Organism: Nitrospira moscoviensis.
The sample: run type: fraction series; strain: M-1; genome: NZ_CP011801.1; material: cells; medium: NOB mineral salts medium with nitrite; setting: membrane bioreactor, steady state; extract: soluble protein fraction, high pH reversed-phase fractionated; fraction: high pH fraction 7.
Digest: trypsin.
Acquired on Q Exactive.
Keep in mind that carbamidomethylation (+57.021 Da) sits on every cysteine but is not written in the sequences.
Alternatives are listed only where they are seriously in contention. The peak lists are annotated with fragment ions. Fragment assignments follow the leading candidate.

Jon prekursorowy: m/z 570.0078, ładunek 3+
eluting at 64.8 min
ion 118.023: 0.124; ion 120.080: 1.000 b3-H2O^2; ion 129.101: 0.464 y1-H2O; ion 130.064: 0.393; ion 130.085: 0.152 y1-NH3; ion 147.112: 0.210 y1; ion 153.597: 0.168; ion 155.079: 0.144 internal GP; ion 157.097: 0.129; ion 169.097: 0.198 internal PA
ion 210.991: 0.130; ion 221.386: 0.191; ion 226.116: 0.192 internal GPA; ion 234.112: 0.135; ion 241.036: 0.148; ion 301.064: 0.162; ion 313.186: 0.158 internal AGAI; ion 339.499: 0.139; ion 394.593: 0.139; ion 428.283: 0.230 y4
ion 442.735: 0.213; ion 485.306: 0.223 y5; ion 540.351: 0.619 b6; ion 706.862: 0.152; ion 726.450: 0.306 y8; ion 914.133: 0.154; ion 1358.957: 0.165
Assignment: KAGAIVPPTFGALGPAIK 90%
PTMs: none | Formula: C81H134N20O20 | Calculated monoisotopic mass: 1707.0083 Da | Precursor mass error: -4.0 ppm | Share of listed intensity explained: 61% | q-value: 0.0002 | Source protein: ATP citrate lyase, alpha subunit (aclA, A0A0K2G940) | Taxon: Nitrospira moscoviensis | Residues the ladder does not order: K1-V6, P7-F10, G11-L13, P15-I17